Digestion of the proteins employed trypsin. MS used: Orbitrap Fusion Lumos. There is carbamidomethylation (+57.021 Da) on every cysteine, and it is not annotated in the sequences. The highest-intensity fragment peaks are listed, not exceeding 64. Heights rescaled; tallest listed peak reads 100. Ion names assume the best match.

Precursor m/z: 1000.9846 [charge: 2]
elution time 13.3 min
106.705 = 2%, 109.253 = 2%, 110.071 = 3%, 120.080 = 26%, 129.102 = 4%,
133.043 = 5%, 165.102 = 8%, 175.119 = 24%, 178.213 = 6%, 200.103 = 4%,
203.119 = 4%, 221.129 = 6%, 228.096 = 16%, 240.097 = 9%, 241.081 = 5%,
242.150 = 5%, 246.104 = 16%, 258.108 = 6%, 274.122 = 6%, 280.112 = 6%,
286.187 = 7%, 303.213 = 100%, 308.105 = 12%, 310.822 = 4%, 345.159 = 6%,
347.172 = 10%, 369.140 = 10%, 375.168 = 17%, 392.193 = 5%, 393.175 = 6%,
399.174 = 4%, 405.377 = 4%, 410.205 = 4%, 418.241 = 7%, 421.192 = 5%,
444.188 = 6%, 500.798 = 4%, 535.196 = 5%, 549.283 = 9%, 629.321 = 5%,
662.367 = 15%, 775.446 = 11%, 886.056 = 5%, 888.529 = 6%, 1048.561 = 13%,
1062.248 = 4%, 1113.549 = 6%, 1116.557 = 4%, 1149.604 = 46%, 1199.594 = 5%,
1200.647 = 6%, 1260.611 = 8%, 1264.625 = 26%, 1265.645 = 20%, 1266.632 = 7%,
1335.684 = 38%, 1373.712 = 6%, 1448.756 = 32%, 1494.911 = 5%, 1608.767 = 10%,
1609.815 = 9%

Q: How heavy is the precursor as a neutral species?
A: M = (m/z − 1.00728) × 2 = 1999.955 Da.

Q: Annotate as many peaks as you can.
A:
175.119	y1
303.213	y2
418.241	y3
549.283	y4
662.367	y5
775.446	y6
888.529	y7
1048.561	y8
1149.604	y9
1264.625	y10
1335.684	y11
1448.756	y12
1608.767	y13
246.104	b3
393.175	b4
286.187	y2-NH3
228.096	b3-H2O
375.168	b4-H2O
535.196	b5-H2O
274.122	internal CL
280.112	internal FC-CO
308.105	internal FC
345.159	internal CLA
421.192	internal FCL
120.080	immonium F
133.043	immonium C(cam)

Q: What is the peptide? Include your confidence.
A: SGTFCLADTCLLLMDKR - firm, 99%